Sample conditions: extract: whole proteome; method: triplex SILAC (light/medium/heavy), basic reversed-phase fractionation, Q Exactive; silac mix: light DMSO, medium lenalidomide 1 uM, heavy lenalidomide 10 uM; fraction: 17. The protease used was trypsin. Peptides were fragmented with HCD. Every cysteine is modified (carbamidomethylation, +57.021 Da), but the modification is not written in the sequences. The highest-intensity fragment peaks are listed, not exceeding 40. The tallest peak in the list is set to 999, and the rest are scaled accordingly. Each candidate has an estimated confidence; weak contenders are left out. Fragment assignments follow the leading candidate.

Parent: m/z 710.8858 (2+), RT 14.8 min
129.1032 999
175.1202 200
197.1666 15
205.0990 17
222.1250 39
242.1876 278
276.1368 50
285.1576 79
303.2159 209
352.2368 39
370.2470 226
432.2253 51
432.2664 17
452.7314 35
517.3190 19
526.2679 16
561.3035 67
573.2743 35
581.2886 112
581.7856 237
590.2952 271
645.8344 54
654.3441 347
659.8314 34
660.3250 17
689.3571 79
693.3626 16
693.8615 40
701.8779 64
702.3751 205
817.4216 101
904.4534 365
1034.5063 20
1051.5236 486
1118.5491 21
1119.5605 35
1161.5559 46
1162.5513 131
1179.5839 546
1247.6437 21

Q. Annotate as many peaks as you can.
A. 175.12 y1 +R; 303.22 y2 +K; 561.30 y4 +EE; 689.36 y5 +Q; 817.42 y6 +Q; 904.45 y7 +S; 452.73 y7++; 1051.52 y8 +F; 526.27 y8++; 1179.58 y9 +Q; 590.30 y9++; 654.34 y10++ +K; 242.19 b2 +IK; 370.25 b3 +Q; 517.32 b4 +F; 1118.55 b9; 1034.51 y8-NH3; 1162.55 y9-NH3; 581.29 y9-H2O++; 581.79 y9-NH3++; 645.83 y10-NH3++; 352.24 b3-H2O; 701.88 precursor-H2O++; 702.38 precursor-NH3++; 276.14 internal QF

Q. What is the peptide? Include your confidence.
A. IKQFSQQEEKR (confidence 99%)